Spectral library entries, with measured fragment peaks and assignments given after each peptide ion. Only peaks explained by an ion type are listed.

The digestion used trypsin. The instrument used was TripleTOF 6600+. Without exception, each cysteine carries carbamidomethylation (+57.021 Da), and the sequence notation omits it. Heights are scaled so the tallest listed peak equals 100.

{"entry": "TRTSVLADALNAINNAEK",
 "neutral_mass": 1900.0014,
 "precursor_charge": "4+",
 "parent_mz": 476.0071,
 "Mz": [147.110,185.128,186.086,187.073,229.091,258.108,276.155,347.189,422.728,428.215,446.234,458.258,461.240,517.309,545.302,575.275,658.389,688.359,729.414,759.396,844.454,856.409,873.446,915.489,986.533,1028.580,1172.594,1213.650],
 "intensity": [8,4,4,6,6,8,8,6,8,8,19,8,8,18,100,79,38,53,8,30,20,4,28,44,8,6,2,21],
 "ion": ["y1","internal LA","internal NA","internal AD","internal NN","internal ADA","y2","y3","b8^2+","y8-H2O^2+","b4","b9^2+","y4","a5","b5","y5","b6","y6","b7","y7","b8","y8-NH3","y8","b9","y9","b10","y11","b12"]}
Est. probability: 99%